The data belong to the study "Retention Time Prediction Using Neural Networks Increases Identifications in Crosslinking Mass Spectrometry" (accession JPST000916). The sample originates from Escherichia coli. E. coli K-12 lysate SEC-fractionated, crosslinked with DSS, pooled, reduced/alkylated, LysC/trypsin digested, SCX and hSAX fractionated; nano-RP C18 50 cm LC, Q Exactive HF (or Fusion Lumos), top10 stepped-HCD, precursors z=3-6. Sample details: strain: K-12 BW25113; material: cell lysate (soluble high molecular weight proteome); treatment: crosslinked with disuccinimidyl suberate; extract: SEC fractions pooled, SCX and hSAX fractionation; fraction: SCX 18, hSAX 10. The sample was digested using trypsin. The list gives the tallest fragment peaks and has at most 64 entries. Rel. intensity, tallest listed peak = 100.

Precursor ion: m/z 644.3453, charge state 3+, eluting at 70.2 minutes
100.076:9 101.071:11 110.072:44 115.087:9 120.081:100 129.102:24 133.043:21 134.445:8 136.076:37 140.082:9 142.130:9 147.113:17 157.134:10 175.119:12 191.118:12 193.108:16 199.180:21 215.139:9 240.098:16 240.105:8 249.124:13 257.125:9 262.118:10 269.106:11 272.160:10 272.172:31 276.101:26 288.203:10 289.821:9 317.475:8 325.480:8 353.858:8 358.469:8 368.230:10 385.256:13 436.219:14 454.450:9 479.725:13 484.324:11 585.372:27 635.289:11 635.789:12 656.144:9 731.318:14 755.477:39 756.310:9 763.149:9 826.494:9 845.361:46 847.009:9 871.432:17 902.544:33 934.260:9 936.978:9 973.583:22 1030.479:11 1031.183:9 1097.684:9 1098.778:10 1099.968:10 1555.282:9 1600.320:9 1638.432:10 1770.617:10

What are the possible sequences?
HMTVFDNIAFGLTVLPR
Assignment confidence: 99%

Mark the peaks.
y1 175.119; y2 272.172; y3 385.256; y4 484.324; y5 585.372; y7 755.477; y8 902.544; y9 973.583; b2 269.106; b6 731.318; b7 845.361; b8 2+ 479.725; y3-NH3 368.230; LT internal 215.139; GLT internal 272.160; immonium H 110.072; immonium F 120.081

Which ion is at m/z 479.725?
The identity of the m/z 479.725 peak is b8 2+: the first 8 residues (HMTVFDNI), charge 2+.

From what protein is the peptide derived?
Sulfate/thiosulfate import ATP-binding protein CysA (cysA, Q8XBJ8), residues 88 to 104.

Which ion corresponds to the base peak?
The ion observed at m/z 120.081 is immonium F. It represents the immonium ion of phenylalanine.

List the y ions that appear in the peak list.
y1, y2, y3, y4, y5, y7, y8 and y9.